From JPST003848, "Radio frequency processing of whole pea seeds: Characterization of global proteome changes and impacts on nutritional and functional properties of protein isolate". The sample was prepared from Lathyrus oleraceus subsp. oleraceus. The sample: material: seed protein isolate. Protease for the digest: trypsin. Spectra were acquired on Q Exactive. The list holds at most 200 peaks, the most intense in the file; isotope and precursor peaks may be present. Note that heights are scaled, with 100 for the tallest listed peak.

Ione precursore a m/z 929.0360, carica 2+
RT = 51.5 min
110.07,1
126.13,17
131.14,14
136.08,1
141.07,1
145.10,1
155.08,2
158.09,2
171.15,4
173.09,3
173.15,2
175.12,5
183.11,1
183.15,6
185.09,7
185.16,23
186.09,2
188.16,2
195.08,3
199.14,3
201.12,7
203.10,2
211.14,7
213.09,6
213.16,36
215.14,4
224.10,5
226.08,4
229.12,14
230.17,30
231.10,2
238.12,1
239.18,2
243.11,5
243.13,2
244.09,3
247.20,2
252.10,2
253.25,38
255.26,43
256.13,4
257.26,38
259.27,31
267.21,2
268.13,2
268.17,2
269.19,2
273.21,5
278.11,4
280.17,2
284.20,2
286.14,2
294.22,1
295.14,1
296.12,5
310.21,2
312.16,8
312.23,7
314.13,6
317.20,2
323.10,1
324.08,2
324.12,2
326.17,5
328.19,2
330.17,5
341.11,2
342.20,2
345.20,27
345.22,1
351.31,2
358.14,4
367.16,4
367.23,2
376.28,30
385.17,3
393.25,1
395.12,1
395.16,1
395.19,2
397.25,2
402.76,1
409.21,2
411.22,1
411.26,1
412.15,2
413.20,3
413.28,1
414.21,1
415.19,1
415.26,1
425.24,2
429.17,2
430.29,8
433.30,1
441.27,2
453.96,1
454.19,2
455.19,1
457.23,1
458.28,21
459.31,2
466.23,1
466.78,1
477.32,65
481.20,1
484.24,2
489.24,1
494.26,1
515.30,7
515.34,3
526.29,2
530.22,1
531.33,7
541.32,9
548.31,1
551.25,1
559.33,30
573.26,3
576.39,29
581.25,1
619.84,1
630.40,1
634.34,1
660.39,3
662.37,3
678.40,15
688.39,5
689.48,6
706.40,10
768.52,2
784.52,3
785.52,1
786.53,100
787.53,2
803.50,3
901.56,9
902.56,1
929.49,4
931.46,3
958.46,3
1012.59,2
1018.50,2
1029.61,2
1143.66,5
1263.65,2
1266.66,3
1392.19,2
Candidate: LVVETTANQDPLVTK[TMT6plex]
ID confidence: almost certain
Calculated mass: 1856.0458 Da
Explained intensity: 44%
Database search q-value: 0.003
Source protein: Superoxide dismutase (KIW84_052142, A0A9D5AH16)
Residues: 179-193
Observed mass: 1856.057 Da
Order not fixed by the main ion series: L1-V2, T5-A7
Assigned peaks:
376.28,y1
477.32,y2
576.39,y3
689.48,y4
786.53,y5
901.56,y6
1029.61,y7
1143.66,y8
213.16,b2
312.23,b3
441.27,b4
459.31,y2-18
768.52,y5-18
1012.59,y7-17
294.22,b3-18
1263.65,b12-18
185.16,a2
413.28,a4
310.21,int. PLV
312.16,int. VET-18
326.17,int. DPL
328.19,int. VVE
330.17,int. VET
358.14,int. NQD
411.26,int. PLVT
415.19,int. TANQ
425.24,int. DPLV
429.17,int. ANQD
455.19,int. NQDP
230.17,intact tag
126.13,reporter
131.14,reporter
787.53,y5 iso1
902.56,y6 iso1